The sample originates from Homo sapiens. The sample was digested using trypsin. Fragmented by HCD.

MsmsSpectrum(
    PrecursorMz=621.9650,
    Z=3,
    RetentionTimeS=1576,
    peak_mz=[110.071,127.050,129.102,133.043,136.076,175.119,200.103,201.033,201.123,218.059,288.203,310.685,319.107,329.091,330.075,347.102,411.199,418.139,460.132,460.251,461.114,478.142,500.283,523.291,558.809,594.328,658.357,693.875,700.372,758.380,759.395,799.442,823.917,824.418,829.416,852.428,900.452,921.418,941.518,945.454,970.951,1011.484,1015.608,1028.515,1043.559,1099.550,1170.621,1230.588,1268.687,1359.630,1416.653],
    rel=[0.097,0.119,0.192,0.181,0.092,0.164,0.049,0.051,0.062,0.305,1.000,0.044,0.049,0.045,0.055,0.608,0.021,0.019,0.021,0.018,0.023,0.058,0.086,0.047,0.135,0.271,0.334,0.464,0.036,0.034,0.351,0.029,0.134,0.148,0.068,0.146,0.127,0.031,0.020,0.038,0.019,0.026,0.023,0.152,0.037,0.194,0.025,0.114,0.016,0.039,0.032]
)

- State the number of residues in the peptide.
  18 amino acid residues.

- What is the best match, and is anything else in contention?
  C(+57.02)GEMAQAASAAVTRGDLR
Assignment confidence: 0.99

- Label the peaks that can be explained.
  a1 at 133.043 | y1 at 175.119 | internal-AQ at 200.103 | internal-VT at 201.123 | b2 at 218.059 | y2 at 288.203 | a3 at 319.107 | b3-H2O at 329.091 | b3 at 347.102 | b4-H2O at 460.132 | y4 at 460.251 | b4 at 478.142 | y10++ at 523.291 | y11++ at 558.809 | y12++ at 594.328 | y13++ at 658.357 | y14++ at 693.875 | y6-NH3 at 700.372 | y15++ at 759.395 | y7-NH3 at 799.442 | y16++ at 823.917 | y16++ 13C at 824.418 | y17++ at 852.428 | y9-NH3 at 941.518 | y12-NH3 at 1170.621

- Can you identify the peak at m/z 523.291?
  What appears at m/z 523.291 is y10++, namely the last 10 residues (SAAVTRGDLR), charge 2+.

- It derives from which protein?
  Valine--tRNA ligase (VARS1, P26640), residues 682 to 699.

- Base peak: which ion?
  Peak m/z 288.203 -> y2: the last 2 residues (LR), charge 1+.